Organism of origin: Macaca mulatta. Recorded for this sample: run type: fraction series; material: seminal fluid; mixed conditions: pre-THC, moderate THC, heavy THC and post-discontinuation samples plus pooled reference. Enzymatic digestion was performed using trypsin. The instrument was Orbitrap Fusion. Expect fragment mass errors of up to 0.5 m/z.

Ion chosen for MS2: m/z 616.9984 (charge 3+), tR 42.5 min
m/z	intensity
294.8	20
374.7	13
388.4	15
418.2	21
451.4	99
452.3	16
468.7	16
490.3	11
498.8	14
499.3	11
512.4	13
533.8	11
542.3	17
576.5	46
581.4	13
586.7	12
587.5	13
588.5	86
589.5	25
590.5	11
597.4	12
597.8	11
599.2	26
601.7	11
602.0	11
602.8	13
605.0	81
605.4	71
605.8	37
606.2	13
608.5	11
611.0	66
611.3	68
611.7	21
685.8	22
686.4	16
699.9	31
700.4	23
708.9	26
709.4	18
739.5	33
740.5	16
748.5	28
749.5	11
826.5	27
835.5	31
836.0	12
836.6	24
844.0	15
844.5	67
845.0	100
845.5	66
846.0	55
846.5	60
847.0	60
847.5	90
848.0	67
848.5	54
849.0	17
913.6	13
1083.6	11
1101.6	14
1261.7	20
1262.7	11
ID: [TMTpro]-TGIYSSTSC[Carbamidomethyl]HK[TMTpro]
Probability: 99%
Other candidates: n/a
Mods: a TMTpro tag on the N-terminus, carbamidomethylation on C9 and a TMTpro tag on K11
Monoisotopic mass: 1847.9697 Da
Mass error: +2.0 ppm
Cleavages seen: 8 of 10
Peak labels: 294.8 y2^2+ | 374.7 y3^2+ | 451.4 y1 | 452.3 y1 isotope | 468.7 y5^2+ | 498.8 b7-18^2+ | 512.4 y6^2+ | 542.3 b8-18^2+ | 576.5 b3 | 588.5 y2 | 589.5 y2 isotope | 611.3 precursor-18^3+ | 699.9 b10^2+ | 739.5 b4 | 740.5 b4 isotope | 748.5 y3 | 749.5 y3 isotope | 826.5 b5 | 835.5 y4 | 913.6 b6 | 1083.6 b8-18 | 1101.6 b8 | 1261.7 b9 | 1262.7 b9 isotope